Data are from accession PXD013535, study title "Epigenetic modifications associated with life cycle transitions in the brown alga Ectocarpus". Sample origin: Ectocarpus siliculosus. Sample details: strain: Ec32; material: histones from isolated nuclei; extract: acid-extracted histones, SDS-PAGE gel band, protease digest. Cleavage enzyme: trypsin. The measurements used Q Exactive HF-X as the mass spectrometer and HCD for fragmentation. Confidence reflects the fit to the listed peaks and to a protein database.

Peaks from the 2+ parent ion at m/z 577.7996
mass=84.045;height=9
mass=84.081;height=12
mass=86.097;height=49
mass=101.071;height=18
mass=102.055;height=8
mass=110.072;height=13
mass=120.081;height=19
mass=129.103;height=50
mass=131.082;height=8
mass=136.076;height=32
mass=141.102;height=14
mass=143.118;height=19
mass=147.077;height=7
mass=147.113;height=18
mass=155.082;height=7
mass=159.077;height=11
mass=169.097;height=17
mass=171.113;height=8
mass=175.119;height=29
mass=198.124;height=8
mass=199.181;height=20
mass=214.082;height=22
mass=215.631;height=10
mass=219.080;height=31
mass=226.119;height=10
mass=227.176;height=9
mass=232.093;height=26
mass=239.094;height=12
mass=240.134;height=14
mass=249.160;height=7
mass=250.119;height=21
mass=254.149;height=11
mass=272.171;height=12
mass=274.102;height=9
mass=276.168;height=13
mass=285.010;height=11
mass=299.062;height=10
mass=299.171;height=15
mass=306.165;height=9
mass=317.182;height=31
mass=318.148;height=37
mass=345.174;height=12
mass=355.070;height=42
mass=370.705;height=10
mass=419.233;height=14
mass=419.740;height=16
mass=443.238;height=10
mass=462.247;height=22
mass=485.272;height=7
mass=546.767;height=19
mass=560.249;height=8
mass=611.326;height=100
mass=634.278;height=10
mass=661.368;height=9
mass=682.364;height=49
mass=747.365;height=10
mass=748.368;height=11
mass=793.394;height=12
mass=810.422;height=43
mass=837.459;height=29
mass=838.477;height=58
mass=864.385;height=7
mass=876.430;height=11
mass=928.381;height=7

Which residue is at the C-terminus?
Arginine, symbol R.

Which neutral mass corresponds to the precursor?
With 1.00728 as the proton mass, (m/z − 1.00728) × 2 = 1153.585 Da.

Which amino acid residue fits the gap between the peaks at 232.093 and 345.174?
The interval measures 113.081 and matches leucine or isoleucine (L/I), residue mass 113.084.

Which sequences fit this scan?
SSGIQAPAGPNR, 99%

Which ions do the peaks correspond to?
611.326 is y6, 86.097 is L/I immonium, 682.364 is y7, 810.422 is y8, 317.182 is a4, 175.119 is y1, 232.093 is b3, 214.082 is b3-H2O, 101.071 is Q immonium, 299.171 is int. GIQ, 240.134 is int. APA, 793.394 is y8-NH3, 345.174 is b4, 226.119 is int. PAG, 443.238 is y4, 306.165 is y6++, 84.045 is Q-NH3 immonium, 147.077 is a2

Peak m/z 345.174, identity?
The ion b4 gives the peak at m/z 345.174; it corresponds to the first 4 residues (SSGI), charge 1+.

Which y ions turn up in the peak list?
y1, y4, y6, y7 and y8.

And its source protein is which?
HTH La-type RNA-binding domain-containing protein (Esi_0260_0032, D7FTW6), residues 233 to 244.

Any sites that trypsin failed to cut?
It has none.